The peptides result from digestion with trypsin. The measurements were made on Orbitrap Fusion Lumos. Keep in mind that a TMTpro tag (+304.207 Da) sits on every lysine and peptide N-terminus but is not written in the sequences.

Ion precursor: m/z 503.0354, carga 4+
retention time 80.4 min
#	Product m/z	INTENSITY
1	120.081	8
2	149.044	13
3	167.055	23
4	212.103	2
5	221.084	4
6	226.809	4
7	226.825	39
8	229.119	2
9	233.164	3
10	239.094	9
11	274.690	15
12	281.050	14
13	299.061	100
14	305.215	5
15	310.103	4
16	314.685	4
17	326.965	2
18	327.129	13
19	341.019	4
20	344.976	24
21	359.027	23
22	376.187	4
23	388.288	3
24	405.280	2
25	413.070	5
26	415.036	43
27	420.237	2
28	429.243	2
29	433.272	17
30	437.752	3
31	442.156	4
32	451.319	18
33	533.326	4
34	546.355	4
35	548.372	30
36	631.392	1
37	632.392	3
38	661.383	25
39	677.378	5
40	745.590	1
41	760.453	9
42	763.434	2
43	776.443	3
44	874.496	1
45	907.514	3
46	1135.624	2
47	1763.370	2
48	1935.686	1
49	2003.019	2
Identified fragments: [(451.319, "y1+"), (548.372, "y2+"), (274.690, "y2++"), (874.496, "y5+"), (437.752, "y5++"), (433.272, "b1+"), (546.355, "b2+"), (661.383, "b3+"), (760.453, "b4+"), (907.514, "b5+"), (1135.624, "b7+"), (429.243, "y5-NH3++"), (405.280, "a1+"), (327.129, "int DPN"), (376.187, "int FLD"), (442.156, "int DPND"), (120.081, "immonium F"), (305.215, "tag ion")]
Likeliest peptide: QLDVFLDPNDPK [99%]
Modified residues: only the fixed ones
Precursor error: -0.1 ppm
Share of listed intensity explained: 32%
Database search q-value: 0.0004